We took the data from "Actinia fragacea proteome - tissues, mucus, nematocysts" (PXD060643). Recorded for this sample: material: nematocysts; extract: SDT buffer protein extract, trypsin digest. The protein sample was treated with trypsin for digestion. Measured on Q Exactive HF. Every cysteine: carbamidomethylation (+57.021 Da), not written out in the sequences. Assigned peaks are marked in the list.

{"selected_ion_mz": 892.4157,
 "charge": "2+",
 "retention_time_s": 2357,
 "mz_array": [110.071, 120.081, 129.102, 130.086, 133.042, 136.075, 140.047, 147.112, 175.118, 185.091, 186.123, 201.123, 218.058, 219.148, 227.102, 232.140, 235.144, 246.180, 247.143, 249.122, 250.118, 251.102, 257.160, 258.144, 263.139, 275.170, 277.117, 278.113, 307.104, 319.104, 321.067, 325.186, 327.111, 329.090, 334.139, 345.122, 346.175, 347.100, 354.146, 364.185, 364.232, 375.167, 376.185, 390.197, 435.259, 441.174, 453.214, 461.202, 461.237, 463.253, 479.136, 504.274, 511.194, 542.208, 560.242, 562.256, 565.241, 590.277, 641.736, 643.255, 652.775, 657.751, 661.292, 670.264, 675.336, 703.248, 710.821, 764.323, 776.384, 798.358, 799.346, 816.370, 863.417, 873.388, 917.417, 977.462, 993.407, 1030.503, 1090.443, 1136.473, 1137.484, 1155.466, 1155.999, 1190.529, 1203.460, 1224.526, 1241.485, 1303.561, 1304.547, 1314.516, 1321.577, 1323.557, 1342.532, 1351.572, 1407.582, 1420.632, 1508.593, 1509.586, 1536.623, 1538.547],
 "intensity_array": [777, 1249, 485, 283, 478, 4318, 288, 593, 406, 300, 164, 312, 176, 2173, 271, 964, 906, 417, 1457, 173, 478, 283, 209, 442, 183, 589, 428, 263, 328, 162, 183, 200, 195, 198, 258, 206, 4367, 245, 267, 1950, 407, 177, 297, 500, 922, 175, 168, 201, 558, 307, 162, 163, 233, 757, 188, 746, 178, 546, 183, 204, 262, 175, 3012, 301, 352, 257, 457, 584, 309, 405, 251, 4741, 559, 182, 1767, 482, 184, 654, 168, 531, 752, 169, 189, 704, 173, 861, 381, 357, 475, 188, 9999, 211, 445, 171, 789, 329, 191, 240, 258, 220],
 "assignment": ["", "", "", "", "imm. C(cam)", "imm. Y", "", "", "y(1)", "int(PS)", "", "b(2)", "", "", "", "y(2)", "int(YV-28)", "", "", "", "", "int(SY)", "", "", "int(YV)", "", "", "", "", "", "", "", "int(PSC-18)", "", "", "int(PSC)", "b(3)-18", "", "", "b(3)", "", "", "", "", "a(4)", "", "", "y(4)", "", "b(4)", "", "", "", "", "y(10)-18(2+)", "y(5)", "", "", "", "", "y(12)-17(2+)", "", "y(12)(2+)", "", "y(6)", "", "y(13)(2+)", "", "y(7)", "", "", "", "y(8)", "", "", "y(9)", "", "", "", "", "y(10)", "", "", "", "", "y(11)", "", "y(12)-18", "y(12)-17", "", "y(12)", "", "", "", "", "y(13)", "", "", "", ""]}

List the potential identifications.
LSYVPSCNSTITNDGR (prob. 0.99)

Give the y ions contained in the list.
y1, y2, y4, y5, y6, y7, y8, y9, y10, y11, y12 and y13.

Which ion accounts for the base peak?
The signal at m/z 1321.577 is annotated y(12): the last 12 residues (PSCNSTITNDGR), charge 1+.